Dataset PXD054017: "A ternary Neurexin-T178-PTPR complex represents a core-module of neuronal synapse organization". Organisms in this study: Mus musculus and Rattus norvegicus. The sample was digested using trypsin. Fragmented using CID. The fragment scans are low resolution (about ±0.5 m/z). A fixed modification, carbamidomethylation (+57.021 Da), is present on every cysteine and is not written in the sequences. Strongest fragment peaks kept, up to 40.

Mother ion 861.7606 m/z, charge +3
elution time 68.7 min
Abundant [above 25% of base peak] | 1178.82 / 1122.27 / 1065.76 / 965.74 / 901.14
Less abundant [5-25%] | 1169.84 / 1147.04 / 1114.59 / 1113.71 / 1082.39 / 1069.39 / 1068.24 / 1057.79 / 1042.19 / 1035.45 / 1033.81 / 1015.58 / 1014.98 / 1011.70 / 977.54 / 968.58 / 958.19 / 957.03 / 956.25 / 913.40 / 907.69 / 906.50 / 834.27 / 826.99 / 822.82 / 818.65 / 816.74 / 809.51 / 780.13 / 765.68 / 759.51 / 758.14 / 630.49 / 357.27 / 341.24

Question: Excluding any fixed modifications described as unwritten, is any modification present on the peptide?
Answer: Yes, this peptide carries oxidation on M9.

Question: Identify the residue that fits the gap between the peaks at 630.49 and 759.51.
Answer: Difference 129.02, in line with glutamate (E) (residue mass 129.04).

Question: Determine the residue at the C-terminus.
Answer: Lysine, K.

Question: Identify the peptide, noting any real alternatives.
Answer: VQLLTVEPM[Oxidation]DKEDYFECIPLK [0.99]

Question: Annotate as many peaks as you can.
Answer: 1178.82 y19++; 1065.76 y17++; 1122.27 y18++; 901.14 y14++; 965.74 y15++; 759.51 y6; 906.50 y7; 1014.98 y16++; 1069.39 y8; 1169.84 y19-H2O++; 968.58 b16-H2O++; 913.40 b15++; 758.14 b13++; 630.49 y5; 357.27 y3; 1057.79 b17++; 341.24 b3; 907.69 y7 iso1; 977.54 b16++

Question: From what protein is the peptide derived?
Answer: Calmin (Clmn, Q8C5W0, Mus musculus), residues 552 to 572.

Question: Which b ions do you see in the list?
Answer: b3, b13, b15, b16 and b17.